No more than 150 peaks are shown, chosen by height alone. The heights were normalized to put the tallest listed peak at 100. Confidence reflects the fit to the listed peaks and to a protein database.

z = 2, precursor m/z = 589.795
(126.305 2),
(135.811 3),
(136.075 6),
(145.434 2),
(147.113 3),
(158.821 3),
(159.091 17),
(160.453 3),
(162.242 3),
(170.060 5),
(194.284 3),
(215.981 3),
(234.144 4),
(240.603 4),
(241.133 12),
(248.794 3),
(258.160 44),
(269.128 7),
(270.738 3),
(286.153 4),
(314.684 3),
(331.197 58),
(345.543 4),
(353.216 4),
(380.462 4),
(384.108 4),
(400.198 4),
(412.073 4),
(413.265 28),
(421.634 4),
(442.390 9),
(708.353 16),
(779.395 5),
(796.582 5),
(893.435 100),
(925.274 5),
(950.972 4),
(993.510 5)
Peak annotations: 147.113 (y1 +K), 234.144 (y2 +S), 331.197 (y3 +P), 708.353 (y6 +YVD), 779.395 (y7 +A), 893.435 (y8 +N), 286.153 (b2 +WV), 400.198 (b3 +N), 258.160 (a2), 136.075 (imm(Y)), 159.091 (imm(W))
Leading candidate: WVNAYVDPSK - 0.99
Matched intensity: 66%; Bonds covered: 6 of 9; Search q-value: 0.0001; Measured neutral mass: 1177.575 Da; Stretches of unproven order: W1-V2, Y5-D7

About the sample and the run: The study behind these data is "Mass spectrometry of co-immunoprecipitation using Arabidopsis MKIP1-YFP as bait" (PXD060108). Sample organism: Arabidopsis thaliana. Experimental condition: strain: Col-0; extract: anti-YFP co-immunoprecipitate. Protease: trypsin. Tandem mass spectra were obtained on Q Exactive. The peak lists were processed by MaxQuant, which moves fragments of known charge to their 1+ m/z.